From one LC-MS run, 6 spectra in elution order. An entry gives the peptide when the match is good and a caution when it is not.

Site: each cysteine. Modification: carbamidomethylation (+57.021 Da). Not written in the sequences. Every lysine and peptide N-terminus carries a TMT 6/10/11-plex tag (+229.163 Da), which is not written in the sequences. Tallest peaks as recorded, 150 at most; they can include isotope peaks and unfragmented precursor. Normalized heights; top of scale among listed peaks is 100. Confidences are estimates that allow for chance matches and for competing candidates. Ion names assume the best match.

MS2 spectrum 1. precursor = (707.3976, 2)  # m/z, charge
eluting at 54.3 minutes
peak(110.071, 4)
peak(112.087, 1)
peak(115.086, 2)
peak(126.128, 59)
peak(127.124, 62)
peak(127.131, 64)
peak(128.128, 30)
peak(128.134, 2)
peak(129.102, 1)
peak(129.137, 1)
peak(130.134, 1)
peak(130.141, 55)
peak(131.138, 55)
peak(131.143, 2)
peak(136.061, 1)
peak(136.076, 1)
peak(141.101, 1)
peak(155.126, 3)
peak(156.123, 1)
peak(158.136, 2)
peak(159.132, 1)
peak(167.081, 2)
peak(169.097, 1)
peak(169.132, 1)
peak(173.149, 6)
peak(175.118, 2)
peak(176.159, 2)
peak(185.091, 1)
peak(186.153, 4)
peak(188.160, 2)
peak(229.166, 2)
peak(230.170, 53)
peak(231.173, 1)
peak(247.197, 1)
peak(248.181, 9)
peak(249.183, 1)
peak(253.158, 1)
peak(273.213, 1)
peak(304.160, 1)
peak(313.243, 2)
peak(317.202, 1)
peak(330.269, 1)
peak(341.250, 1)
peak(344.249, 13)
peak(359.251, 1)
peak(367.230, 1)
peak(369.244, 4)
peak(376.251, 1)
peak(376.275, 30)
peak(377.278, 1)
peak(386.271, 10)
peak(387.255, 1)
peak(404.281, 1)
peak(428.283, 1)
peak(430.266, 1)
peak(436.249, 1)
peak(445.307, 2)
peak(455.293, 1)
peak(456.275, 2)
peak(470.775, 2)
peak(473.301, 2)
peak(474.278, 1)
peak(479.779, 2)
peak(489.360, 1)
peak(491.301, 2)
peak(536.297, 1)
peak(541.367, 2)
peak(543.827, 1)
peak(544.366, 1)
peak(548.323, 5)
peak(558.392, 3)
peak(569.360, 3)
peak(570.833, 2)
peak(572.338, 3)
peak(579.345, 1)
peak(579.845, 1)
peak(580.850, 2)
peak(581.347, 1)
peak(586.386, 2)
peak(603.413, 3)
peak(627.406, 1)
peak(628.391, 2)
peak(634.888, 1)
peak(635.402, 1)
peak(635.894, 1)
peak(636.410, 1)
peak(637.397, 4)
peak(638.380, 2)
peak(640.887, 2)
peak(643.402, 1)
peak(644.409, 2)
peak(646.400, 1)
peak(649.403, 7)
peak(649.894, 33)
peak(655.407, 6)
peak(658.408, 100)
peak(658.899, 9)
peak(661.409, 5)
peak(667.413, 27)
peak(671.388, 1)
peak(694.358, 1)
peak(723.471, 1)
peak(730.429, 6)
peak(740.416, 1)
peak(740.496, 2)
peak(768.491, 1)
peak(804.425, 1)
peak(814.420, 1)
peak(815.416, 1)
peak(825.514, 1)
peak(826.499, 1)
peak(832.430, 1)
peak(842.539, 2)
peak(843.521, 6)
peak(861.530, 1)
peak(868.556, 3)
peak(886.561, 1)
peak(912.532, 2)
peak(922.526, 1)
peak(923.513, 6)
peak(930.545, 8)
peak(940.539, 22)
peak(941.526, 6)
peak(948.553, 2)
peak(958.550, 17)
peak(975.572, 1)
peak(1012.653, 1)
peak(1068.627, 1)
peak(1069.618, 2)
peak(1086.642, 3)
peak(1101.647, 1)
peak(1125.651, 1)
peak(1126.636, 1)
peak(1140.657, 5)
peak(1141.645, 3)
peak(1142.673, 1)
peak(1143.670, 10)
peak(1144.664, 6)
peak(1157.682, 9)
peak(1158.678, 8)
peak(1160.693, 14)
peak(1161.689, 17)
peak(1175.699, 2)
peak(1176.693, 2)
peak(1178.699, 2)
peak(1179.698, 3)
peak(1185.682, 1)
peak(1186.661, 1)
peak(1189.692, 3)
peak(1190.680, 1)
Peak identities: {"376.275": "y1 +K", "491.301": "y2 +D", "548.323": "y3 +G", "661.409": "y4 +L", "386.271": "b1 +R", "473.301": "b2 +S", "586.386": "b3 +L", "359.251": "y1-NH3", "474.278": "y2-NH3", "643.402": "y4-H2O", "730.429": "y5-H3PO4", "930.545": "y7-H3PO4", "455.293": "b2-H2O", "456.275": "b2-NH3", "569.360": "b3-NH3", "655.407": "b4-H3PO4", "768.491": "b5-H3PO4", "825.514": "b6-H3PO4", "940.539": "b7-H3PO4", "470.775": "b7-H3PO4(2+)", "445.307": "a2", "558.392": "a3", "658.408": "p-H3PO4(2+)", "112.087": "Imm-R-NH3", "230.170": "tag ion", "126.128": "reporter", "127.124": "reporter", "127.131": "reporter", "128.128": "reporter", "128.134": "reporter", "129.137": "reporter", "130.134": "reporter", "130.141": "reporter", "131.138": "reporter", "131.143": "reporter", "231.173": "tag ion isotope", "377.278": "y1 isotope"}
Proposed peptide: RSLS[Phospho]LGDK - 99%
Backbone bonds with an ion: 7 of 7
Order not fixed by the main ion series: none

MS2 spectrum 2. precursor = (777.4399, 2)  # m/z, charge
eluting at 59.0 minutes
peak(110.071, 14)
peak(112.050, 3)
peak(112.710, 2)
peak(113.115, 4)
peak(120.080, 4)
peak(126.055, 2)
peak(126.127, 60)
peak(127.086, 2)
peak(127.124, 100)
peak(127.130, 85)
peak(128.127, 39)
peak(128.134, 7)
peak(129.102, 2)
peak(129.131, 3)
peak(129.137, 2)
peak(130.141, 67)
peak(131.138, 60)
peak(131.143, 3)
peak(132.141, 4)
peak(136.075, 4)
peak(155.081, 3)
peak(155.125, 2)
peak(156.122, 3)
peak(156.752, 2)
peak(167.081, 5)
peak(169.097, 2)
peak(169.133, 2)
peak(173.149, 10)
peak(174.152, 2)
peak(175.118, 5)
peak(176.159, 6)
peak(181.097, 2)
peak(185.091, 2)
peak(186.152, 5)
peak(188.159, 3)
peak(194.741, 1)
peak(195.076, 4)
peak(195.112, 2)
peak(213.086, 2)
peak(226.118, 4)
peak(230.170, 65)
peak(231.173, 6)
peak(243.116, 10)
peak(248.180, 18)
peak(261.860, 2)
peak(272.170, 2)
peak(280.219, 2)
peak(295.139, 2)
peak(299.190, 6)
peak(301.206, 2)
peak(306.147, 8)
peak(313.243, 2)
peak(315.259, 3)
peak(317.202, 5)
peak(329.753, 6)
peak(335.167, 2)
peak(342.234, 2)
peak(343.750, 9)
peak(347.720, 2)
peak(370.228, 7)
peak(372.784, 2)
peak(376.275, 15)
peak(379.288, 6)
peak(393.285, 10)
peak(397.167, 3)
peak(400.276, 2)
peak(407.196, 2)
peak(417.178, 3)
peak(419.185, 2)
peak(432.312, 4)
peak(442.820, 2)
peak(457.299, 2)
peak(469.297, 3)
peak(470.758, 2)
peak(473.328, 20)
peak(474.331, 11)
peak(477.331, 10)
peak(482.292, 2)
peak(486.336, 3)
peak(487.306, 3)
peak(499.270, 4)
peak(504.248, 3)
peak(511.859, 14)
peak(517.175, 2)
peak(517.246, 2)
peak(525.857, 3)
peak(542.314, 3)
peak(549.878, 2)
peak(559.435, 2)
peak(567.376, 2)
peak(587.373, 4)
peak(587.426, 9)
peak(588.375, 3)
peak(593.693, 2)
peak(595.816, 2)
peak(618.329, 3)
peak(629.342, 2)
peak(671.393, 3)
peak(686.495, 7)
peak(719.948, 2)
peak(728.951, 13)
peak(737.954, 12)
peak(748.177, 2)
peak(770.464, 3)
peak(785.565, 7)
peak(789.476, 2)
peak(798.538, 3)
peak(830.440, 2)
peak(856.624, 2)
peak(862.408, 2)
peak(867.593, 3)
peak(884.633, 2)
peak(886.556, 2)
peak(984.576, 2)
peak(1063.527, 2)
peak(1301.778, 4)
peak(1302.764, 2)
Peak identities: {"376.275": "y1 +K", "473.328": "y2 +P", "587.373": "y3 +N", "886.556": "y6 +TVV", "397.167": "b1 +S[Phospho]", "370.228": "b2-H3PO4", "469.297": "b3-H3PO4", "671.393": "b5-H3PO4", "770.464": "b6-H3PO4", "1063.527": "b8-H2O", "230.170": "tag ion", "126.127": "reporter", "127.124": "reporter", "127.130": "reporter", "128.127": "reporter", "128.134": "reporter", "129.131": "reporter", "129.137": "reporter", "130.141": "reporter", "131.138": "reporter", "131.143": "reporter", "132.141": "reporter isotope", "231.173": "tag ion isotope", "474.331": "y2 isotope", "588.375": "y3 isotope"}
Proposed peptide: S[Phospho]AVTTVVNPK - 60%; or SAVT[Phospho]TVVNPK - 30%
These differ only in where the modification sits.

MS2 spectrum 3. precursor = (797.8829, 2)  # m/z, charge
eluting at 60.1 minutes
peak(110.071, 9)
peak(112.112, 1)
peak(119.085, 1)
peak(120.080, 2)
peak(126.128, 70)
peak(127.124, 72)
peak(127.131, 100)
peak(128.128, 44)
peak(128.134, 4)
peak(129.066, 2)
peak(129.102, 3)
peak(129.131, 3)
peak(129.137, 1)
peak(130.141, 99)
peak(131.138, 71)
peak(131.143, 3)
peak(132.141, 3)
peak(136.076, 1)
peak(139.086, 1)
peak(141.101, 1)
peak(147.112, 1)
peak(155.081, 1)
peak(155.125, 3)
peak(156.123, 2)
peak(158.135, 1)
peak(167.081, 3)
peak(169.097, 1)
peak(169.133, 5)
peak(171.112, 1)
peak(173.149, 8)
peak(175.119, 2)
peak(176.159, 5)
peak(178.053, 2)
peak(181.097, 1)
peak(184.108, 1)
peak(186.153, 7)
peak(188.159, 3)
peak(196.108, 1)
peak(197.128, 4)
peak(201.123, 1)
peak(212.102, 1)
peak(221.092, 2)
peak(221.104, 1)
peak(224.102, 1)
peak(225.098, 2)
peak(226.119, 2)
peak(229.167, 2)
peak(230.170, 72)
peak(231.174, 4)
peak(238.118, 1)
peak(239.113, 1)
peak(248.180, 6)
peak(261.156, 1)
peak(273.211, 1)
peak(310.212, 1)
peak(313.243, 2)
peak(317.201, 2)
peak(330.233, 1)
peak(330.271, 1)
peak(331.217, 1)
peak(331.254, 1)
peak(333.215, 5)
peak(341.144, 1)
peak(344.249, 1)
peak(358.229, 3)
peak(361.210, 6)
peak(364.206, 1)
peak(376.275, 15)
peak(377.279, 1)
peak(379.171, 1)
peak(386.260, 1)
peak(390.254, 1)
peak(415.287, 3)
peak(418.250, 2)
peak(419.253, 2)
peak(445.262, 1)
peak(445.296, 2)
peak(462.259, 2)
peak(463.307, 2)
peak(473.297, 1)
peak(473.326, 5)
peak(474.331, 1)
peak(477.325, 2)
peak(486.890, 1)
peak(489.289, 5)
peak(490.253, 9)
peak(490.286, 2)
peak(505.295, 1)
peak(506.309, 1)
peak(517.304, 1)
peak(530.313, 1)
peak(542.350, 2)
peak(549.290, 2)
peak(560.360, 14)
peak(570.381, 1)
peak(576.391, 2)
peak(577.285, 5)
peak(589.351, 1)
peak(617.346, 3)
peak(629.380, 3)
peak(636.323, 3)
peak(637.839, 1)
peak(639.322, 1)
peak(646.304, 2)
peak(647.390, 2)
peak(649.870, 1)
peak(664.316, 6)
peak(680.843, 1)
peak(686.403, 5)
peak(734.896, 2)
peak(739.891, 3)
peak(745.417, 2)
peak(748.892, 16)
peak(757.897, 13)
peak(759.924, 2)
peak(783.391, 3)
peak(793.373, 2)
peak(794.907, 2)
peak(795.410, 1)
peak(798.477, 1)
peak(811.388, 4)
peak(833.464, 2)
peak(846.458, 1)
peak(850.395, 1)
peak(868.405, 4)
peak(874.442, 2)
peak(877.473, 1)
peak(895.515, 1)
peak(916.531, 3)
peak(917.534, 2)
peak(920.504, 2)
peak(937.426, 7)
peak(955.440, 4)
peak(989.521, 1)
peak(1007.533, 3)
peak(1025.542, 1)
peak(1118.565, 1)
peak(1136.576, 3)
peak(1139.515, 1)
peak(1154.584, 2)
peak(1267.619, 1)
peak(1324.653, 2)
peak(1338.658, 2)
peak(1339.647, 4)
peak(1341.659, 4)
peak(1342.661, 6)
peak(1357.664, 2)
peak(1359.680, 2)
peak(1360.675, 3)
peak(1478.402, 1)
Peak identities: {"376.275": "y1 +K", "463.307": "y2 +S", "560.360": "y3 +P", "361.210": "b1 +M", "490.253": "b2 +E", "577.285": "b3 +S", "664.316": "b4 +S", "811.388": "b5 +F", "868.405": "b6 +G", "445.296": "y2-H2O", "542.350": "y3-H2O", "629.380": "y4-H3PO4", "686.403": "y5-H3PO4", "833.464": "y6-H3PO4", "920.504": "y7-H3PO4", "1007.533": "y8-H3PO4", "1136.576": "y9-H3PO4", "646.304": "b4-H2O", "793.373": "b5-H2O", "850.395": "b6-H2O", "937.426": "b7-H3PO4", "333.215": "a1", "462.259": "a2", "549.290": "a3", "636.323": "a4", "783.391": "a5", "748.892": "p-H3PO4(2+)", "120.080": "Imm-F", "230.170": "tag ion", "126.128": "reporter", "127.124": "reporter", "127.131": "reporter", "128.128": "reporter", "128.134": "reporter", "129.131": "reporter", "129.137": "reporter", "130.141": "reporter", "131.138": "reporter", "131.143": "reporter", "132.141": "reporter isotope", "231.174": "tag ion isotope", "377.279": "y1 isotope"}
Proposed peptide: MESSFGS[Phospho]PSK - 99%
Backbone bonds with an ion: 9 of 9
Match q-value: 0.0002
Order not fixed by the main ion series: none

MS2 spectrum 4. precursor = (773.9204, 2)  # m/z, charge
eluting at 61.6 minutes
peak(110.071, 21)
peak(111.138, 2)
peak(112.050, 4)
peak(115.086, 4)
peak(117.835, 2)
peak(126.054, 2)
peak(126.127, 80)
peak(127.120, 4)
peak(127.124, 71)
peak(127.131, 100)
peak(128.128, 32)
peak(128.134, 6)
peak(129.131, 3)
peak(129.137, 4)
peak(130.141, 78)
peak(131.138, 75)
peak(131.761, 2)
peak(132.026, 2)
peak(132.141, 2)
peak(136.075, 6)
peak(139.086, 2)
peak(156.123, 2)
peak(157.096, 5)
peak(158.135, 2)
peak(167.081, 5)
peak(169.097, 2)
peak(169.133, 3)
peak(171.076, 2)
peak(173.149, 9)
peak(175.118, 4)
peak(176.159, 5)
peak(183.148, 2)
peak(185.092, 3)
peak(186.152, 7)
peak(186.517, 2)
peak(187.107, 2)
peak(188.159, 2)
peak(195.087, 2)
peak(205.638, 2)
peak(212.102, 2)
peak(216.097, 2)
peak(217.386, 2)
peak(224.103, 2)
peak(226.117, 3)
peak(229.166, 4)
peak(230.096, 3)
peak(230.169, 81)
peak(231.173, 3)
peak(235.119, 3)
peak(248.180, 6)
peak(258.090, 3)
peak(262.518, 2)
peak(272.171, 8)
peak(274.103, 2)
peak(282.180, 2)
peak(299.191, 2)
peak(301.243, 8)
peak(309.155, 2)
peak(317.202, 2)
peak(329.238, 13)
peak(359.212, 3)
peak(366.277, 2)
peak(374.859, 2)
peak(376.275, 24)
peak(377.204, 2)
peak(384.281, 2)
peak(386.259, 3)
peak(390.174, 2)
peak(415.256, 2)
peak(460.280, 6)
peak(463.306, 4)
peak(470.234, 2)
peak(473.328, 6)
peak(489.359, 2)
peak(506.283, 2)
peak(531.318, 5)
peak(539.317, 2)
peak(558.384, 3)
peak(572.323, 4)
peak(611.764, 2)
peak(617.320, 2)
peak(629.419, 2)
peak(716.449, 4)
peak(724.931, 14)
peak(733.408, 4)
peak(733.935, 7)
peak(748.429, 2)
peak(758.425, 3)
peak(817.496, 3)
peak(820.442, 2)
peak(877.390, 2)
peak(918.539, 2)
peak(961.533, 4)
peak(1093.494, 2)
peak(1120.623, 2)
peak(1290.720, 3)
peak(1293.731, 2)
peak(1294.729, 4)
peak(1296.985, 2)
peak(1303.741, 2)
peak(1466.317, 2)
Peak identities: {"376.275": "y1 +K", "489.359": "y2 +L", "329.238": "b1 +V", "460.280": "b2 +M", "531.318": "b3 +A", "733.408": "b5 +TT", "820.442": "b6 +S", "558.384": "y3-H3PO4", "629.419": "y4-H3PO4", "716.449": "y5-H3PO4", "817.496": "y6-H3PO4", "918.539": "y7-H3PO4", "1120.623": "y9-H3PO4", "301.243": "a1", "724.931": "p-H3PO4(2+)", "230.169": "tag ion", "126.127": "reporter", "127.120": "reporter", "127.124": "reporter", "127.131": "reporter", "128.128": "reporter", "128.134": "reporter", "129.131": "reporter", "129.137": "reporter", "130.141": "reporter", "131.138": "reporter", "132.141": "reporter isotope", "231.173": "tag ion isotope"}
Proposed peptide: VMATTSAS[Phospho]LK - 98%
Backbone bonds with an ion: 7 of 9
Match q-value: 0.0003
Order not fixed by the main ion series: A7-S8

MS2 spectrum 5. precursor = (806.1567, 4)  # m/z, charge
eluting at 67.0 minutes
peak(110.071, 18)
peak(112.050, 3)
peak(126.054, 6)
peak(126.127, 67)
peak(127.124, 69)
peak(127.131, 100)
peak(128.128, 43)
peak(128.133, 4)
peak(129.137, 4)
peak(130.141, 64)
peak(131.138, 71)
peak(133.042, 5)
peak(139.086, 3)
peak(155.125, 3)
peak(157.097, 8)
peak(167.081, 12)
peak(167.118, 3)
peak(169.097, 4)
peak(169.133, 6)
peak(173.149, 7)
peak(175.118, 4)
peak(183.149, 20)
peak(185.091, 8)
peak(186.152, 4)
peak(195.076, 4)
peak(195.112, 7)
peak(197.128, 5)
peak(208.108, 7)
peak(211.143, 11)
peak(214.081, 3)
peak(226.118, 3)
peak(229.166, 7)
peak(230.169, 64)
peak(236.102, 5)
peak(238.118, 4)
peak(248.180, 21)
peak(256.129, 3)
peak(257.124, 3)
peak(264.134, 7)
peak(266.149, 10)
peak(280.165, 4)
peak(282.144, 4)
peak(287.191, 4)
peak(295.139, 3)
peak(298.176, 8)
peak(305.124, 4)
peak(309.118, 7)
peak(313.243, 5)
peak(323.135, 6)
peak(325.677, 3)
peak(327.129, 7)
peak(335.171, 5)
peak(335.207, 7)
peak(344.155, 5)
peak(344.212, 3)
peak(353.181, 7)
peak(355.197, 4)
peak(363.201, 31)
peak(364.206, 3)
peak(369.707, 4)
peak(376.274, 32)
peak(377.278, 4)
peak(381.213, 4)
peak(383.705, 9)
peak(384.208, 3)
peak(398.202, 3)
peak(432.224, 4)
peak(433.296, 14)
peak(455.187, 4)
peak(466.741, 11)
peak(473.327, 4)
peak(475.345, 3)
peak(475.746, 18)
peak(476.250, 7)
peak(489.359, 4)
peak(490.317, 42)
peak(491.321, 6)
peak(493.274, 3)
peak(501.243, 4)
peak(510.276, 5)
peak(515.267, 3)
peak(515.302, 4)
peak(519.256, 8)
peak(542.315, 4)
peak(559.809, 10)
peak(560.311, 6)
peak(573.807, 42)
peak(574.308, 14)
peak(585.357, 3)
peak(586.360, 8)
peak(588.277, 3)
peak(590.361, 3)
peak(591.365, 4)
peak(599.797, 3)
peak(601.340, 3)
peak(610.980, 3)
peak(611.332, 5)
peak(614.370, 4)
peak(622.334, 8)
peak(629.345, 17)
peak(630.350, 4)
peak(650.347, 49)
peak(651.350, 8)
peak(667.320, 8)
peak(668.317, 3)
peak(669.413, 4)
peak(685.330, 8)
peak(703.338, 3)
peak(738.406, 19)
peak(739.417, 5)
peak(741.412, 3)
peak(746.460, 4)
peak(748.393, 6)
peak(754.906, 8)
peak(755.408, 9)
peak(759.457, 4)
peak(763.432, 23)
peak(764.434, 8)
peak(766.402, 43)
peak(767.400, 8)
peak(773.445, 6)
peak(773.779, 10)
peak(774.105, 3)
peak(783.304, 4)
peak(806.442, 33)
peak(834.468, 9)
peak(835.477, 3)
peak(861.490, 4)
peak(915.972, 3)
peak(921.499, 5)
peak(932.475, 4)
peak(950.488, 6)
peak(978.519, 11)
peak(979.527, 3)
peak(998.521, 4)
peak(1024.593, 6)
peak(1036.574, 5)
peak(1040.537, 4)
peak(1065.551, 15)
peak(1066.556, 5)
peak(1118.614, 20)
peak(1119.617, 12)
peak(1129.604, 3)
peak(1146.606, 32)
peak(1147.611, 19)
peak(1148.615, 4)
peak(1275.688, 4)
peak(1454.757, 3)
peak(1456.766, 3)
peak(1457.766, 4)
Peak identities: {"376.274": "y1 +K", "433.296": "y2 +G", "490.317": "y3 +G", "650.347": "y4 +C", "325.677": "y4(2+)", "763.432": "y5 +L", "834.468": "y6 +A", "921.499": "y7 +S", "978.519": "y8 +G", "1065.551": "y9 +S", "1275.688": "y11 +PL", "287.191": "b1 +G", "344.212": "b2 +G", "542.315": "b4 +PT", "629.345": "b5 +S", "766.402": "b6 +H", "383.705": "b6(2+)", "950.488": "b8 +PS", "475.746": "b8(2+)", "1146.606": "b10 +PV", "573.807": "b10(2+)", "622.334": "b11(2+) +P", "754.906": "b14(2+) +PPA", "611.332": "b5-H2O", "748.393": "b6-H2O", "932.475": "b8-H2O", "466.741": "b8-H2O(2+)", "515.267": "b9-H2O(2+)", "738.406": "a6", "1118.614": "a10", "157.097": "internal-PS-CO", "167.081": "internal-PS-H2O", "167.118": "internal-PP-CO", "169.097": "internal-PA", "169.133": "internal-PV-CO", "183.149": "internal-PL-CO", "185.091": "internal-PS", "195.112": "internal-PP", "197.128": "internal-PV", "211.143": "internal-PL", "238.118": "internal-GPT-H2O", "256.129": "internal-GPT", "264.134": "internal-PSP-H2O", "266.149": "internal-PPA", "280.165": "internal-PLS-H2O", "282.144": "internal-PSP", "298.176": "internal-PLS", "353.181": "internal-PPAS", "355.197": "internal-PLSG", "363.201": "internal-PPPA", "381.213": "internal-PSPV", "110.071": "Imm-H", "133.042": "Imm-C(cam)", "230.169": "tag ion", "126.127": "reporter", "127.124": "reporter", "127.131": "reporter", "128.128": "reporter", "128.133": "reporter", "129.137": "reporter", "130.141": "reporter", "131.138": "reporter", "364.206": "internal-PPPA isotope", "377.278": "y1 isotope", "384.208": "b6(2+) isotope", "476.250": "b8(2+) isotope", "491.321": "y3 isotope", "574.308": "b10(2+) isotope", "630.350": "b5 isotope", "651.350": "y4 isotope", "755.408": "b14(2+) isotope", "764.434": "y5 isotope", "767.400": "b6 isotope", "835.477": "y6 isotope", "979.527": "y8 isotope", "1066.556": "y9 isotope", "1119.617": "a10 isotope", "1147.611": "b10 isotope", "1148.615": "b10 2nd isotope"}
Proposed peptide: GGPTSHPSPVPPPASSPS[Phospho]PLSGSALCGGK - 45%; or GGPTSHPSPVPPPASS[Phospho]PSPLSGSALCGGK - 40%; or GGPTSHPSPVPPPAS[Phospho]SPSPLSGSALCGGK - 10%
These differ only in where the modification sits.

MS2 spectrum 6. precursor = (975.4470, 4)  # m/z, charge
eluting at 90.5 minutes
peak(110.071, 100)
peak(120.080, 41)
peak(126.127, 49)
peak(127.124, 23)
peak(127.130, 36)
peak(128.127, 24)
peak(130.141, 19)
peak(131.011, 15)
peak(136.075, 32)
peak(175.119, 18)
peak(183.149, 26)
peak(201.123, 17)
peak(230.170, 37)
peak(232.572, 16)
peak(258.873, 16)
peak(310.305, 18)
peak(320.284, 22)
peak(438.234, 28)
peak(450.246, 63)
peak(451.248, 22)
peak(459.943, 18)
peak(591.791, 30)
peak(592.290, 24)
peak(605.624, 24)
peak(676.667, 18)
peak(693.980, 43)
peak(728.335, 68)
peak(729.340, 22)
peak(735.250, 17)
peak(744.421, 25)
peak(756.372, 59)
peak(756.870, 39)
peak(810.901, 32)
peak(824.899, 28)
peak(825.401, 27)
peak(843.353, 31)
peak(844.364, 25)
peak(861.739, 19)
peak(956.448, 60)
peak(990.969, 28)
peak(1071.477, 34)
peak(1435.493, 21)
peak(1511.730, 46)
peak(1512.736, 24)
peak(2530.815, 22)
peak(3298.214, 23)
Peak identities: {"175.119": "y1 +R", "450.246": "y3 +FQ", "728.335": "y5 +YD", "843.353": "y6 +D", "956.448": "y7 +L", "1071.477": "y8 +D", "744.421": "b5", "438.234": "b6(2+) +M", "591.791": "b9(2+) +YGS", "1511.730": "b12 +VTE", "756.372": "b12(2+)", "824.899": "b13(2+) +H", "201.123": "internal-VT", "110.071": "Imm-H", "120.080": "Imm-F", "136.075": "Imm-Y", "230.170": "tag ion", "126.127": "reporter", "127.124": "reporter", "127.130": "reporter", "128.127": "reporter", "130.141": "reporter", "451.248": "y3 isotope", "592.290": "b9(2+) isotope", "729.340": "y5 isotope", "756.870": "b12(2+) isotope", "825.401": "b13(2+) isotope", "1512.736": "b12 isotope"}
Proposed peptide: RSAAEMYGSVTEHPS[Phospho]PSPLLSSSFDLDYDFQR - 25%; or RSAAEMYGSVTEHPSPS[Phospho]PLLSSSFDLDYDFQR - 20%; or RSAAEMYGSVTEHPSPSPLLSS[Phospho]SFDLDYDFQR - 15%; or RSAAEMYGSVTEHPSPSPLLS[Phospho]SSFDLDYDFQR - 15%
These differ only in where the modification sits.

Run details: The specimen is from Homo sapiens. Proteins were cut into peptides with trypsin. What were the spectra measured on? Q Exactive.